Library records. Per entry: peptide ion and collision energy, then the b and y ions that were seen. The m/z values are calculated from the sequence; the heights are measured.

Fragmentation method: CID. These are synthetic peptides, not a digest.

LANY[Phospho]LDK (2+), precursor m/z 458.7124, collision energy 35
147.113:2 y1
185.128:22 b2
262.140:5 y2
299.171:2 b3
366.652:3 y5++
375.224:7 y3
402.170:4 y6++
542.201:6 b4
618.253:9 y4
655.285:3 b5
732.296:100 y5
770.312:11 b6
803.333:28 y6

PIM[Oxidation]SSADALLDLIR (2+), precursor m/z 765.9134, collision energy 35
288.203:8 y2
358.180:39 b3
401.287:36 y3
445.212:13 b4
516.314:61 y4
532.244:12 b5
603.281:10 b6
629.398:65 y5
660.845:35 y12++
717.387:12 y13++
718.308:39 b7
742.482:49 y6
789.345:14 b8
813.519:65 y7
902.429:23 b9
928.546:74 y8
999.583:90 y9
1015.513:24 b10
1086.615:45 y10
1130.540:23 b11
1173.647:100 y11
1243.624:8 b12
1320.683:79 y12
1356.708:16 b13
1433.767:3 y13

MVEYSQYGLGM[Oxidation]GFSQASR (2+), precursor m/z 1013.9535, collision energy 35
333.188:7 y3
360.159:4 b3
461.247:8 y4
523.222:7 b4
535.258:2 y10++
548.279:30 y5
563.769:1 y11++
610.254:5 b5
645.301:1 y12++
695.347:13 y6
709.330:1 y13++
738.313:10 b6
752.369:42 y7
834.378:15 y15++
899.404:31 y8
901.376:34 b7
948.433:2 y17++
956.425:100 y9
958.398:13 b8
1069.510:20 y10
1071.482:33 b9
1126.531:99 y11
1128.503:10 b10
1275.538:19 b11
1289.594:53 y12
1332.560:5 b12
1417.653:18 y13
1479.628:23 b13
1504.685:24 y14
1566.660:5 b14
1667.748:4 y15
1694.719:7 b15
1765.756:11 b16
1852.788:7 b17

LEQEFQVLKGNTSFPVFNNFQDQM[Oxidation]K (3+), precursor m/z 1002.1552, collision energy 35
371.193:2 b3
406.684:1 y6++
422.207:3 y3
500.235:3 b4
520.727:1 y8++
537.234:12 y4
586.819:2 b10++
594.261:6 y9++
643.841:1 b11++
647.304:7 b5
665.292:8 y5
692.322:100 y11++
694.364:5 b12++
737.880:4 b13++
765.856:29 y12++
775.362:5 b6
809.372:7 y13++
811.415:12 b14++
812.361:18 y6
859.896:8 y14++
874.430:14 b7
909.475:16 b16++
926.404:17 y7
945.428:20 y16++
983.009:10 b17++
987.515:17 b8
1040.447:34 y8
1066.017:17 y18++
1097.052:7 b19++
1115.609:17 b9
1170.587:13 b20++
1172.631:6 b10
1179.581:11 y20++
1187.515:38 y9
1234.616:6 b21++
1253.115:14 y21++
1286.674:12 b11
1292.129:6 b22++
1317.636:6 y22++
1356.159:4 b23++
1381.666:8 y23++
1383.636:76 y11
1387.722:5 b12
1429.676:5 b24++
1474.754:8 b13
1530.705:4 y12
1617.737:2 y13
1621.822:29 b14
1817.943:2 b16

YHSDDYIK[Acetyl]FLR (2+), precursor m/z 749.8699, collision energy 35
288.203:1 y2
301.130:38 b2
388.162:4 b3
435.271:6 y3
503.188:3 b4
599.809:2 y9++
605.377:11 y4
606.272:1 b9++
618.215:7 b5
668.338:27 y10++
718.461:7 y5
781.279:4 b6
881.524:15 y6
894.363:7 b7
996.551:9 y7
1064.468:7 b8
1111.578:18 y8
1198.610:100 y9
1211.537:2 b9
1324.621:4 b10

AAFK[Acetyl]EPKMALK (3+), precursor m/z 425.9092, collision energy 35
143.081:25 b2
290.150:4 b3
344.215:21 y6++
407.727:2 b7++
408.736:2 y7++
460.255:2 b4
462.274:1 y4
493.789:67 y8++
508.765:1 b9++
565.307:2 b10++
567.323:100 y9++
589.298:4 b5
590.369:2 y5
602.842:52 y10++
687.422:2 y6
816.465:2 y7

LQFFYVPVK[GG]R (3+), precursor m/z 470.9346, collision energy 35
242.150:6 b2
307.193:100 y4++
356.727:3 y5++
417.257:5 y2
511.793:2 y7++
516.325:3 y3
536.287:2 b4
585.327:30 y8++
613.378:60 y4
649.356:2 y9++
699.350:36 b5
712.446:1 y5
798.419:16 b6